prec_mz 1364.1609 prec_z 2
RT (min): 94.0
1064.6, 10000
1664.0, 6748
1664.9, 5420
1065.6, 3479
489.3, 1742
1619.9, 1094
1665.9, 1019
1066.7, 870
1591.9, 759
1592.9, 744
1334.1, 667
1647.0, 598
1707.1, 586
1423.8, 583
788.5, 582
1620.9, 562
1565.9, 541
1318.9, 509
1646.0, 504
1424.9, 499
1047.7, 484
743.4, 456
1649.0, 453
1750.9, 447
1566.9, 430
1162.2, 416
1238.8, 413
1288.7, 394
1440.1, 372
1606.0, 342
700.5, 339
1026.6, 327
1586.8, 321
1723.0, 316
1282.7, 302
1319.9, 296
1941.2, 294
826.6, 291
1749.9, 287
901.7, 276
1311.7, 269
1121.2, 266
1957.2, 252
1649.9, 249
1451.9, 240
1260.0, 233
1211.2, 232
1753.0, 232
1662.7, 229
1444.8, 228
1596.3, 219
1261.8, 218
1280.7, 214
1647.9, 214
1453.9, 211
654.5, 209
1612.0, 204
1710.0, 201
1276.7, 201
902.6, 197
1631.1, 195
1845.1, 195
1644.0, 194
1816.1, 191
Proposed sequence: none found

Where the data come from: This sample is of Ovis aries origin. Sample details: strain: Ile-de-France; material: granulosa cells from preovulatory follicles; fraction: gel band 2. Digest: trypsin. Mass spectrometer used: LTQ Orbitrap Velos. MS2 resolution: low (0.5 m/z tolerance).